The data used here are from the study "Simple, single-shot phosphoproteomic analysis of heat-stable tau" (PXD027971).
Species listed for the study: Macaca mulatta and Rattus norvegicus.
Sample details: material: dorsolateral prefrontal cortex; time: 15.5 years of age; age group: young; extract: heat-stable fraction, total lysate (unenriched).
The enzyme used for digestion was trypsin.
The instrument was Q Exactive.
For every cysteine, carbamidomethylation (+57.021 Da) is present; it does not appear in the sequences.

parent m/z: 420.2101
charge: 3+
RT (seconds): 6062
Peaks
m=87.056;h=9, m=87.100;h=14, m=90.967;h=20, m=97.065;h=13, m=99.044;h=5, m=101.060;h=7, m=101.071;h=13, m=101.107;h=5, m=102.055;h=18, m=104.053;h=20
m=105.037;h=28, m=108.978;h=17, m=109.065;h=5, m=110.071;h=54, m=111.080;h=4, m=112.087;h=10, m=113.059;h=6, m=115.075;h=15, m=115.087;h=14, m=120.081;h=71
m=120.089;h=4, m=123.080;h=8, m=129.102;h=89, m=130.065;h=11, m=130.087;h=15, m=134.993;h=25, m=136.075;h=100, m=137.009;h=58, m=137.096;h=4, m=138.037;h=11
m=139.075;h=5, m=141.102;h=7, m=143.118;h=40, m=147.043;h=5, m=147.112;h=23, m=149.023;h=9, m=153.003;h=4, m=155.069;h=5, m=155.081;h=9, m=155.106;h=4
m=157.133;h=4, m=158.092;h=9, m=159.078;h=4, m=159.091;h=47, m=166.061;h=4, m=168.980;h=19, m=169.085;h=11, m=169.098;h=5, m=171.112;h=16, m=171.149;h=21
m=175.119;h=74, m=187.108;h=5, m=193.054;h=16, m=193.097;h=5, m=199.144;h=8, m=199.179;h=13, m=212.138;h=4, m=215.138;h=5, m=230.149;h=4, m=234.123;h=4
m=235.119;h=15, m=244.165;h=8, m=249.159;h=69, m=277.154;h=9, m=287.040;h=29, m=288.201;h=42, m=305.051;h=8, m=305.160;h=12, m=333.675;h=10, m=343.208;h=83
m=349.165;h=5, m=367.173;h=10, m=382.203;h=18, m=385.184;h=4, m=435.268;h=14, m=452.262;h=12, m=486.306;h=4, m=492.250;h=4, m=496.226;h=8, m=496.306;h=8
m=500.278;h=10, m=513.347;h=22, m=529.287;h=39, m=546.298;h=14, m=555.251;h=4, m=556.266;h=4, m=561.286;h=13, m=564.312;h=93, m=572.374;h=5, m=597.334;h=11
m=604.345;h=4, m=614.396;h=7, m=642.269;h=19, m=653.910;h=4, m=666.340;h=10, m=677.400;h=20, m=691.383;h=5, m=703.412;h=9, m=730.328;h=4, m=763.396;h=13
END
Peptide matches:
1) M[Oxidation]KGYPHWPAR | 0.99
Elemental formula: C58H83N17O13S | Monoisotopic mass: 1257.6077 Da | Intensity explained: 30% | Bond coverage: 6 of 9 | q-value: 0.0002
Assignments: 101.107 is K immonium | 104.053 is M immonium | 110.071 is H immonium | 112.087 is R-NH3 immonium | 136.075 is Y immonium | 158.092 is y1-NH3 | 159.091 is W immonium | 175.119 is y1 | 212.138 is b2-CH4SO | 305.160 is a3 | 333.675 is y5^2 | 343.208 is y3 | 382.203 is y6^2 | 492.250 is y8^2 | 496.226 is b4 | 529.287 is y4 | 666.340 is y5 | 730.328 is b6 | 763.396 is y6